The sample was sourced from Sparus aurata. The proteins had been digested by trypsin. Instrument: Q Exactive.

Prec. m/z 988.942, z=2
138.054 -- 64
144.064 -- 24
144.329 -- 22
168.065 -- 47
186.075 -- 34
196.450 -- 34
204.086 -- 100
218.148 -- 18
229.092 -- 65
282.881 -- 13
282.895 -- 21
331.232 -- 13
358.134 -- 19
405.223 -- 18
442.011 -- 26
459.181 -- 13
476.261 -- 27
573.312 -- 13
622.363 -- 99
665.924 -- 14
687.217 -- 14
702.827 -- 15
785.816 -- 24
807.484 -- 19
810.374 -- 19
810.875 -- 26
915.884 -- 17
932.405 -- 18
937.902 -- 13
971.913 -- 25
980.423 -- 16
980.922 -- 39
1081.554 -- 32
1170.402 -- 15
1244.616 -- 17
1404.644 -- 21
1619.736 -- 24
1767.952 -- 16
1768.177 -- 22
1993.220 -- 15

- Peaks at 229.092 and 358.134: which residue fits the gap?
  Peak-to-peak difference 129.042; matches glutamate (E), residue mass 129.043.

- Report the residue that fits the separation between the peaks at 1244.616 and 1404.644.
  The residue matching the gap of 160.028 is cysteine (C) with carbamidomethylation, residue mass 160.031.

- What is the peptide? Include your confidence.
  {"NNETNC[+57.0215]YNC[+57.0215]GKPGHLAK": "99%"}

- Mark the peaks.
  218.148 y2+; 229.092 b2+; 331.232 y3+; 358.134 b3+; 405.223 int. PGHL; 459.181 b4+; 476.261 int. PGHLA; 622.363 y6+; 702.827 y12++; 807.484 y8+; 810.374 y14++; 810.875 y14++ M+1; 915.884 b16++; 980.423 p-NH3++; 1081.554 y10+; 1244.616 y11+; 1404.644 y12+; 1619.736 y14+